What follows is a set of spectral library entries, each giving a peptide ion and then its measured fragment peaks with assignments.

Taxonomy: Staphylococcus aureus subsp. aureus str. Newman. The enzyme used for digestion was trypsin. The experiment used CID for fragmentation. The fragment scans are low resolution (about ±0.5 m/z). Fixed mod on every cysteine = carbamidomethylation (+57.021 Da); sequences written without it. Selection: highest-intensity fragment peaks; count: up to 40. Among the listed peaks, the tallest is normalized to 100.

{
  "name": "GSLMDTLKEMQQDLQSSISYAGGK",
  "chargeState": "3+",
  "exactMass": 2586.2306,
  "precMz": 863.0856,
  "peakList": {"490.37": [25, "y10-H2O++"], "495.22": [41, "y5"], "582.34": [95, "y6"], "602.38": 23, "673.45": 22, "695.41": [71, "y7"], "718.53": [28, "b7"], "730.61": [31, "b13-H2O++"], "731.65": 31, "739.67": [82, "b13++"], "762.20": 32, "782.54": [69, "y8"], "786.81": 48, "787.66": 40, "795.93": [78, "b14++"], "842.01": 41, "845.57": 46, "846.53": 22, "851.24": 98, "854.71": 23, "869.53": [37, "y9"], "903.66": [89, "b16++"], "938.19": [48, "b17-H2O++"], "947.25": [79, "b17++"], "964.29": 32, "966.27": 24, "994.90": 65, "997.64": [100, "y10"], "998.67": [43, "y10 13C"], "1003.24": 42, "1004.12": 34, "1021.51": 25, "1047.38": [73, "b19++"], "1089.71": [22, "b10-NH3"], "1091.19": [22, "y20-H2O++"], "1164.36": [56, "b21++"], "1165.70": [25, "y21++"], "1192.80": [39, "b22++"], "1477.80": [34, "b13"], "1590.71": [28, "b14"]}
}
Confidence: confident, 99%

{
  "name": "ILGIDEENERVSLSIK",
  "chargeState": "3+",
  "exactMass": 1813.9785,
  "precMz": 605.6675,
  "peakList": {"199.10": 2, "227.14": [2, "b2"], "284.21": 1, "369.31": 2, "568.13": [4, "y15+++"], "588.24": [2, "y10++"], "593.80": 1, "596.64": 2, "597.56": 1, "652.67": [3, "y11++"], "710.08": [14, "y12++"], "711.12": 1, "717.97": 1, "721.43": 1, "722.25": 1, "743.04": 1, "750.05": 4, "766.72": [3, "y13++"], "769.76": 2, "771.41": 1, "778.22": 1, "783.76": 2, "795.19": [100, "y14++"], "796.00": 4, "802.16": 1, "807.59": 2, "808.50": 4, "827.26": 1, "851.72": [9, "y15++"], "942.65": 1}
}
Confidence: confident, 99%